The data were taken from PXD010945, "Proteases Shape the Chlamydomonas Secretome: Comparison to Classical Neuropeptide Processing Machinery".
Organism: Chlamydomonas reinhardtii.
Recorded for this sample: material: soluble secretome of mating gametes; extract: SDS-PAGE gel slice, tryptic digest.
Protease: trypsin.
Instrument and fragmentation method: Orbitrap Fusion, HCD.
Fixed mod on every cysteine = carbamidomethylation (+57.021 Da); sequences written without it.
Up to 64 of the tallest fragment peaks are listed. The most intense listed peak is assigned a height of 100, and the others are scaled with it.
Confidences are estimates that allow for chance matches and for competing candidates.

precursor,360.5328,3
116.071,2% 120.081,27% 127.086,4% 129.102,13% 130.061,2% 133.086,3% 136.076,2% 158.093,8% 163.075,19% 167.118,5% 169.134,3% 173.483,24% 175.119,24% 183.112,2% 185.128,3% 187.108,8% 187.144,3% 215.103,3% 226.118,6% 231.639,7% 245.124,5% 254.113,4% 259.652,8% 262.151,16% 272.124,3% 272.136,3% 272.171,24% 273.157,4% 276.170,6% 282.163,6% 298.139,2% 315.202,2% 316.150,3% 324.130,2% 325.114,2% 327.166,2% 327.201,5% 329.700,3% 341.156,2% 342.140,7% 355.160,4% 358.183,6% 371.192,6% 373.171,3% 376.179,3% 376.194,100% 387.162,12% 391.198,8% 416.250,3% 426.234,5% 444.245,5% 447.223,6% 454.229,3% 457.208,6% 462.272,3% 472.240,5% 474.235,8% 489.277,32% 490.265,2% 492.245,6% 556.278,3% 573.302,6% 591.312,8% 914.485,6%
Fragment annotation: y_3 = 376.194, y_4 = 489.277, imm. F = 120.081, y_1 = 175.119, y_2 = 262.151, int(DV-CO) = 187.108, y_1-NH3 = 158.093, b_5 = 591.312, b_3 = 391.198, b_5-H2O = 573.302, b_2 = 276.170, y_3-H2O = 358.183, y_2-NH3 = 245.124, int(KDVT) = 444.245, int(DVT) = 316.150, int(DV) = 215.103, a_4 = 462.272, b_4 = 490.265, int(DVT-H2O) = 298.139
Proposed sequence: FKDVTINSR
Assignment confidence: 98%
Molecular formula: C47H78N14O15 | Monoisotopic mass: 1078.5771 Da | Share of listed intensity explained: 52% | Bonds covered: 7 of 8 | Protein: Photosystem II stability/assembly factor (CHLRE_06g273700v5, A0A2K3DNI1) | Order not shown by the fragments: F1-K2